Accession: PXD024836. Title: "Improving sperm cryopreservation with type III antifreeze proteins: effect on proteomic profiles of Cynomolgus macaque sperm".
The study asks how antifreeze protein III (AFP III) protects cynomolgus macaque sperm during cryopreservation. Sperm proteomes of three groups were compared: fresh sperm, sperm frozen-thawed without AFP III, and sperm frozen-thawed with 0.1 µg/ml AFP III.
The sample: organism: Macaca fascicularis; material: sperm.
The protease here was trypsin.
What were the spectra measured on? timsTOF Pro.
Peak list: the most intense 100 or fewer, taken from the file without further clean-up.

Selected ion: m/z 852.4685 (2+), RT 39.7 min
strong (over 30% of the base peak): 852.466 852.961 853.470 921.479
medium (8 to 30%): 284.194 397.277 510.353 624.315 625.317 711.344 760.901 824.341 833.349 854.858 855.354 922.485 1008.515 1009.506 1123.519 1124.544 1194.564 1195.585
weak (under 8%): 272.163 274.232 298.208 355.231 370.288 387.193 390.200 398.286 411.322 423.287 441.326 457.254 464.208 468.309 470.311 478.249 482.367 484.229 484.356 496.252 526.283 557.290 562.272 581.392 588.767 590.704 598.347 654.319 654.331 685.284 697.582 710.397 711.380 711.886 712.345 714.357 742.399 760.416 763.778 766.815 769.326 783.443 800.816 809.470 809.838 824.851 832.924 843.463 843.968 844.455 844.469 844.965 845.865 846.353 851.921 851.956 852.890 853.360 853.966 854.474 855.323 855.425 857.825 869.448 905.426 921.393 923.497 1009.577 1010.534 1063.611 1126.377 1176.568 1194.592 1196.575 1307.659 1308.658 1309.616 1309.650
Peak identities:
- 390.20: y3
- 624.32: y5
- 711.34: y6
- 921.48: y8
- 1008.52: y9
- 562.27: y10^2
- 1194.56: y11
- 1307.66: y12
- 654.33: y12^2
- 760.42: y14^2
- 284.19: b3
- 397.28: b4
- 510.35: b5
- 581.39: b6
- 783.44: b8
- 496.25: y9-NH3^2
- 1176.57: y11-H2O
- 482.37: a5
- 843.46: precursor-H2O^2
- 852.47: precursor^2
- 298.21: internal LIA
- 625.32: y5 iso1
- 712.35: y6 iso1
- 843.97: precursor-H2O^2 iso1
- 844.47: precursor-H2O^2 iso2
- 844.97: precursor-H2O^2 iso3
- 852.96: precursor^2 iso1
- 853.47: precursor^2 iso2
- 853.97: precursor^2 iso3
- 922.49: y8 iso1
- 1308.66: y12 iso1
- 1309.65: y12 iso2
Candidate: LAVLIADSPISPHTNR 0.99
Modifications: none
Calculated mass: 1702.9366 Da
Mass error: -8.3 ppm
Matched intensity: 59%
Cleavages seen: 10 of 15
Measured neutral mass: 1702.922 Da